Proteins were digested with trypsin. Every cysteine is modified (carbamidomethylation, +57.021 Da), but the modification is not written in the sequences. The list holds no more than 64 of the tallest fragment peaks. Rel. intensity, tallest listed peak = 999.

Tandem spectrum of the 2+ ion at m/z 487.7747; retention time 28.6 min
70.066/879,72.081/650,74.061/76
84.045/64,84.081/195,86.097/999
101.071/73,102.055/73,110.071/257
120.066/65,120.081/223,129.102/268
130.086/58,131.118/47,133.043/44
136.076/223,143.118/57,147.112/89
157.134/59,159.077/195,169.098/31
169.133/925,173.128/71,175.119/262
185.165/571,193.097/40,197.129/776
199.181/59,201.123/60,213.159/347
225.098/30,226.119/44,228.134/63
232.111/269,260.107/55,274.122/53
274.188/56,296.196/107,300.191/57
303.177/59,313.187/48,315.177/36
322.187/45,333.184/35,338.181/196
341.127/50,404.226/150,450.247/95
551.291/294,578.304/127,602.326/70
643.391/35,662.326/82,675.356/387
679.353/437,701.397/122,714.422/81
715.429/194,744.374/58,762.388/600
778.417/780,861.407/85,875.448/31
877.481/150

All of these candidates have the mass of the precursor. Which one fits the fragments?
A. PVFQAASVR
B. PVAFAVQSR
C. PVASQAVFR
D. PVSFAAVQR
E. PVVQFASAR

Candidate E, PVVQFASAR. The b and y ions that match come to 5 for A, 4 for B, 5 for C, 5 for D and 9 for E.

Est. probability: 99%
Explained peaks:
  169.133 a2
  70.066 Imm-P
  778.417 y7
  197.129 b2
  72.081 Imm-V
  679.353 y6
  551.291 y5
  175.119 y1
  120.081 Imm-F
  159.077 internal-AS
  404.226 y4
  877.481 y8
  296.196 b3
  662.326 y6-NH3
  101.071 Imm-Q
  84.045 Imm-Q-NH3
  228.134 internal-VQ
  315.177 y3-H2O
  333.184 y3